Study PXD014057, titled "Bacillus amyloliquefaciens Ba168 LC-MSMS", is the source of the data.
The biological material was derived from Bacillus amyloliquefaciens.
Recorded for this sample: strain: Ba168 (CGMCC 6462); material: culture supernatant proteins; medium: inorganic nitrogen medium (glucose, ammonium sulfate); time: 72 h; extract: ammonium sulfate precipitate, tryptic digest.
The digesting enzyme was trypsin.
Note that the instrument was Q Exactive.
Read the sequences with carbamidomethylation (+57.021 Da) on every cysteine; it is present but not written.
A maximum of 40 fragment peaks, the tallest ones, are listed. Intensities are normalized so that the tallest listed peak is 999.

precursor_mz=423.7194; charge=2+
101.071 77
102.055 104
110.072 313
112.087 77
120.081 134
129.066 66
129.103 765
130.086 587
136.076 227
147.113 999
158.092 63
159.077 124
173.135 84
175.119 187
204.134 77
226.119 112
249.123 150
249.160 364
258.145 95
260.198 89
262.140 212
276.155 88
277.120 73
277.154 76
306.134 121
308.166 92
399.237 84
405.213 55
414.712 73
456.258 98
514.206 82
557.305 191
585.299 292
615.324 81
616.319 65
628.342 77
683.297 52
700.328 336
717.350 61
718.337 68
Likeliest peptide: RLEGEDK [very high, 98%]
Formula: C34H59N11O14
Share of listed intensity explained: 56%
Backbone bonds with an ion: 4 of 6
Residues whose order the peaks leave open: R1-E3
Fragment assignments:
101.071 77 ?
102.055 104 Imm-E
110.072 313 ?
112.087 77 Imm-R-NH3
120.081 134 ?
129.066 66 ?
129.103 765 y1-H2O
130.086 587 y1-NH3
136.076 227 ?
147.113 999 y1
158.092 63 ?
159.077 124 ?
173.135 84 ?
175.119 187 ?
204.134 77 ?
226.119 112 ?
249.123 150 ?
249.160 364 ?
258.145 95 ?
260.198 89 ?
262.140 212 y2
276.155 88 ?
277.120 73 ?
277.154 76 ?
306.134 121 ?
308.166 92 ?
399.237 84 b3
405.213 55 ?
414.712 73 parent-H2O^2
456.258 98 b4
514.206 82 ?
557.305 191 a5
585.299 292 b5
615.324 81 ?
616.319 65 ?
628.342 77 ?
683.297 52 b6-NH3
700.328 336 b6
717.350 61 ?
718.337 68 ?